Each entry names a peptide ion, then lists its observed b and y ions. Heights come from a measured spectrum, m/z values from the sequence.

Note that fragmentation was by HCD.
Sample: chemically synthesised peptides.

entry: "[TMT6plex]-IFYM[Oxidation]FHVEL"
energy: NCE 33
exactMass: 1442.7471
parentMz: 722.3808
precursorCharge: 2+
peaks:
  261.145: 20  # y2
  343.254: 100  # b1
  360.213: 30  # y3
  490.323: 90  # b2
  497.272: 150  # y4
  542.778: 999  # b6^2
  592.312: 360  # b7^2
  644.340: 10  # y5
  653.386: 130  # b3
  656.833: 400  # b8^2
  800.421: 250  # b4
  947.490: 390  # b5
  1084.549: 40  # b6

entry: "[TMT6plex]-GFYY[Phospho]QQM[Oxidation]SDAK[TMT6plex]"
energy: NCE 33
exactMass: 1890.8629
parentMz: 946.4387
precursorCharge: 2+
peaks:
  287.192: 200  # b1
  376.276: 260  # y1
  434.260: 230  # b2
  447.313: 999  # y2
  562.340: 120  # y3
  597.323: 190  # b3
  649.372: 160  # y4
  796.407: 50  # y5
  840.353: 150  # b4
  924.466: 50  # y6
  968.412: 140  # b5
  1052.524: 40  # y7
  1096.470: 160  # b6
  1243.506: 20  # b7
  1295.554: 30  # y8
  1445.565: 110  # b9
  1458.617: 30  # y9
  1516.602: 40  # b10

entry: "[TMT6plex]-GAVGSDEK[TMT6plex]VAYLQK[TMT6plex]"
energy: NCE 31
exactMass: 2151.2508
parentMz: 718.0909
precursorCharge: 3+
peaks:
  376.276: 999  # y1
  651.377: 500  # b9^2
  686.895: 999  # b10^2
  716.378: 999  # b6

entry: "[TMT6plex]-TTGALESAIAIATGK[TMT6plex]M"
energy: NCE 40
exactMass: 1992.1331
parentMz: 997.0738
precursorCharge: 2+
peaks:
  331.218: 470  # b1
  432.266: 270  # b2
  489.287: 460  # b3
  507.316: 220  # y2
  560.324: 999  # b4
  564.338: 420  # y3
  665.385: 470  # y4
  673.408: 440  # b5
  736.422: 549  # y5
  802.451: 539  # b6
  849.507: 210  # y6
  889.483: 460  # b7
  920.544: 280  # y7
  922.548: 40  # b15^2
  960.520: 509  # b8
  1033.628: 90  # y8
  1073.604: 340  # b9
  1104.665: 40  # y9
  1144.641: 280  # b10
  1191.697: 60  # y10
  1257.725: 90  # b11
  1328.762: 30  # b12

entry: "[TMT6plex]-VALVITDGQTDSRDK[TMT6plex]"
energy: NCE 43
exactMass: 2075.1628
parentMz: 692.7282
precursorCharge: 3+
peaks:
  246.155: 50  # y2^2
  324.206: 20  # y3^2
  329.239: 679  # b1
  367.722: 729  # y4^2
  376.276: 639  # y1
  400.276: 899  # b2
  425.235: 20  # y5^2
  491.303: 260  # y2
  513.360: 999  # b3
  568.299: 430  # y8^2
  612.428: 669  # b4
  676.336: 50  # y10^2
  725.512: 130  # b5
  732.878: 50  # y11^2
  734.436: 260  # y4
  782.412: 30  # y12^2
  826.560: 40  # b6
  941.587: 60  # b7
  950.510: 20  # y6
  1135.590: 90  # y8
  1250.617: 30  # y9
  1351.665: 40  # y10
  1464.749: 30  # y11

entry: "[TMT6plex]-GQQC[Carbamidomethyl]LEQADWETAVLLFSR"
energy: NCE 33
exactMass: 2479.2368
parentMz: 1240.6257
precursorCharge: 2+
peaks:
  175.119: 240  # y1
  262.151: 180  # y2
  287.192: 140  # b1
  409.219: 280  # y3
  415.250: 360  # b2
  522.303: 290  # y4
  543.309: 380  # b3
  635.388: 350  # y5
  703.339: 340  # b4
  734.456: 160  # y6
  805.493: 180  # y7
  816.424: 400  # b5
  906.541: 350  # y8
  945.466: 619  # b6
  1035.583: 100  # y9
  1073.525: 350  # b7
  1144.562: 250  # b8
  1221.663: 999  # y10
  1259.589: 969  # b9
  1336.690: 200  # y11
  1407.727: 160  # y12
  1445.668: 50  # b10
  1535.785: 140  # y13
  1574.711: 100  # b11
  1664.828: 80  # y14

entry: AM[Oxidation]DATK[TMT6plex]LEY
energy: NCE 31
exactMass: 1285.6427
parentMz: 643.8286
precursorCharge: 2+
peaks:
  182.081: 91  # y1
  219.080: 246  # b2
  311.124: 26  # y2
  334.107: 389  # b3
  405.144: 78  # b4
  432.228: 91  # b6^2
  488.770: 65  # b7^2
  553.292: 65  # b8^2
  781.466: 376  # y4
  863.449: 130  # b6
  882.513: 571  # y5
  953.551: 324  # y6
  976.534: 65  # b7
  1068.578: 999  # y7

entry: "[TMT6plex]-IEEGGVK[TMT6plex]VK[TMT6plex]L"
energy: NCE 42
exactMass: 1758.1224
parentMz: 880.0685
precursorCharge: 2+
peaks:
  343.254: 999  # b1
  472.297: 949  # b2
  489.360: 709  # y2
  551.392: 40  # y6^2
  579.902: 140  # y7^2
  586.358: 220  # b7^2
  588.428: 420  # y3
  601.339: 500  # b3
  635.892: 70  # b8^2
  644.424: 110  # y8^2
  658.361: 230  # b4
  708.945: 70  # y9^2
  715.382: 500  # b5
  814.451: 350  # b6
  945.686: 340  # y4
  1044.755: 70  # y5
  1101.776: 60  # y6
  1158.797: 250  # y7
  1171.709: 410  # b7
  1270.777: 190  # b8
  1287.840: 200  # y8
  1416.883: 220  # y9

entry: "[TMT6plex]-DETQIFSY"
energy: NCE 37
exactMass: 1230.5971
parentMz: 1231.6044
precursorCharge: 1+
peaks:
  269.113: 10  # y2
  345.197: 290  # b1
  474.240: 360  # b2
  575.287: 420  # b3
  703.346: 999  # b4
  816.430: 240  # b5
  963.498: 70  # b6
  1050.531: 20  # b7

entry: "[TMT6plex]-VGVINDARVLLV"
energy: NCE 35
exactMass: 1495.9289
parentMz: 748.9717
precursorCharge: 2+
peaks:
  231.170: 60  # y2
  344.254: 40  # y3
  443.323: 30  # y4
  527.814: 210  # b8^2
  577.348: 60  # b9^2
  598.413: 160  # b4
  599.424: 30  # y5
  633.890: 190  # b10^2
  670.461: 999  # y6
  690.432: 220  # b11^2
  712.456: 90  # b5
  785.488: 20  # y7
  827.482: 669  # b6
  898.520: 40  # b7
  899.531: 70  # y8

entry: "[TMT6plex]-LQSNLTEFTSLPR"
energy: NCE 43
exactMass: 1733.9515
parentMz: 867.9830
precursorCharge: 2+
peaks:
  175.119: 505  # y1
  272.172: 831  # y2
  343.254: 999  # b1
  385.256: 180  # y3
  471.313: 686  # b2
  472.288: 205  # y4
  558.345: 265  # b3
  573.336: 108  # y5
  672.388: 831  # b4
  720.404: 313  # y6
  785.472: 385  # b5
  849.446: 72  # y7
  886.520: 229  # b6
  950.494: 96  # y8
  1015.562: 313  # b7
  1063.578: 60  # y9
  1162.631: 60  # b8
  1177.621: 36  # y10
  1263.678: 24  # b9
  1264.653: 84  # y11
  1392.712: 60  # y12
  1560.847: 24  # b12